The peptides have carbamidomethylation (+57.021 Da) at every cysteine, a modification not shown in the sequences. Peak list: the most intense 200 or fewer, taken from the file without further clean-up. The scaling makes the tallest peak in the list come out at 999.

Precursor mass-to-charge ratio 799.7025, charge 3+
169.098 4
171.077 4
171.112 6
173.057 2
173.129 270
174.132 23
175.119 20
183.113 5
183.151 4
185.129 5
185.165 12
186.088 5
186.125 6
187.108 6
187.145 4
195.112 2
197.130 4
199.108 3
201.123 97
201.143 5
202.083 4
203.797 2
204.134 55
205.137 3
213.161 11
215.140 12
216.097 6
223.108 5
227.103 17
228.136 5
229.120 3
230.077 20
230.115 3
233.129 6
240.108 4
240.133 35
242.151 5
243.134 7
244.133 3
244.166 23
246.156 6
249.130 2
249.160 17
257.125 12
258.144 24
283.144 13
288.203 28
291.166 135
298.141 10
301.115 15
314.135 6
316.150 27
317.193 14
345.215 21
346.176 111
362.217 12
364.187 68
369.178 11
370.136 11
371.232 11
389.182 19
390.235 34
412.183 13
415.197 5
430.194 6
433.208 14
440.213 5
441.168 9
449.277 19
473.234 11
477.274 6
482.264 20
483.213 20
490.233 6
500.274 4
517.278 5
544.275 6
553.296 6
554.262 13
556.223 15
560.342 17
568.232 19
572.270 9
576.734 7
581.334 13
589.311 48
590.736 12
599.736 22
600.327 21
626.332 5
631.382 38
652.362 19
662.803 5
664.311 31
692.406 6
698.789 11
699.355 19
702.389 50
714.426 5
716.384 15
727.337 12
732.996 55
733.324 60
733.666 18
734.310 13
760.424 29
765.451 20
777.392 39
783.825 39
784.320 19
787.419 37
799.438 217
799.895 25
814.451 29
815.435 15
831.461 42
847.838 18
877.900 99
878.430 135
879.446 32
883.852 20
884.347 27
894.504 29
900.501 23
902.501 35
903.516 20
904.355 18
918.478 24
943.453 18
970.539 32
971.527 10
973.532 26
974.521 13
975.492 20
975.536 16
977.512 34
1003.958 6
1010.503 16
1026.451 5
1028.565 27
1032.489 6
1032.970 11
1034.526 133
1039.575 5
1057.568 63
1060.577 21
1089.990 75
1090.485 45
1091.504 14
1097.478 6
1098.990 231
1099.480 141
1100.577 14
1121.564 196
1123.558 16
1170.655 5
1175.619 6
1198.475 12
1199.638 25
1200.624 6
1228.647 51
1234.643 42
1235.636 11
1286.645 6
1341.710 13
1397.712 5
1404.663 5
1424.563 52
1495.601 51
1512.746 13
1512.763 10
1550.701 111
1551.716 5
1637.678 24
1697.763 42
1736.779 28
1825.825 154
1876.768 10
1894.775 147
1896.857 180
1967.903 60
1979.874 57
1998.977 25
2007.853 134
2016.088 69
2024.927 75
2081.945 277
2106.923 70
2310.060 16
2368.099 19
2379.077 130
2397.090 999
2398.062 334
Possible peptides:
1. SIDGGAAAGFPESPEAAAEAGLVSGK and a potassium ion in place of a proton (+37.956 Da), position not fixed by the fragments [90%]
Precursor neutral mass: 2396.086 Da
What each peak is: 204.13 -> y2; 291.17 -> y3; 390.24 -> y4; 560.34 -> y6; 631.38 -> y7; 760.42 -> y8; 831.46 -> y9; 902.50 -> y10; 973.53 -> y11; 1199.64 -> y13; 600.33 -> y13^2; 1286.65 -> y14; 727.34 -> y15^2; 1550.70 -> y16; 1697.76 -> y17; 877.90 -> y18^2; 1825.83 -> y19; 1896.86 -> y20; 1967.90 -> y21; 2024.93 -> y22; 2081.95 -> y23; 1098.99 -> y24^2; 733.00 -> y24^3; 2310.06 -> y25; 201.12 -> b2; 316.15 -> b3; 430.19 -> b5; 572.27 -> b7; 1198.48 -> b13; 1424.56 -> b15; 1495.60 -> b16; 1637.68 -> b18; 1894.78 -> b21; 2007.85 -> b22; 2106.92 -> b23; 186.13 -> y2-H2O; 187.11 -> y2-NH3; 1736.78 -> y18-H2O; 1003.96 -> y22-H2O^2; 1032.49 -> y23-H2O^2; 1032.97 -> y23-NH3^2; 1089.99 -> y24-H2O^2; 183.11 -> b2-H2O; 298.14 -> b3-H2O; 412.18 -> b5-H2O; 483.21 -> b6-H2O; 554.26 -> b7-H2O; 1876.77 -> b21-H2O; 173.13 -> a2; 544.28 -> a7; 1979.87 -> a22; 2397.09 -> parent; 171.11 -> int. GL; 173.06 -> int. DG; 185.17 -> int. LV-CO; 186.09 -> int. GGA; 199.11 -> int. PE-CO; 213.16 -> int. LV; 227.10 -> int. PE; 230.08 -> int. DGG; 242.15 -> int. AGL; 257.13 -> int. GGAA; 301.12 -> int. DGGA; 314.14 -> int. SPE; 369.18 -> int. PEAA; 440.21 -> int. PEAAA; 174.13 -> a2 M+1; 205.14 -> y2 M+1; 733.32 -> y24^3 M+1; 1090.49 -> y24-H2O^2 M+1; 1551.72 -> y16 M+1

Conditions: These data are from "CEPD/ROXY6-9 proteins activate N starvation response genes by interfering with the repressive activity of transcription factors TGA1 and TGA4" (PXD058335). The sample was obtained from Arabidopsis thaliana. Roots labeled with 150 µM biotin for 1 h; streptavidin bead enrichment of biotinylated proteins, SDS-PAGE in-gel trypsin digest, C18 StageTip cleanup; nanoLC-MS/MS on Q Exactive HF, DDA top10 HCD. Conditions of this sample: strain: Col-0; material: root; treatment: biotin 150 µM, 1 h; extract: streptavidin pull-down of biotinylated proteins. Cleaved with trypsin. Instrument of acquisition: Q Exactive HF. Peaks come from MaxQuant's processed lists, in which most multiply charged fragments are given as 1+.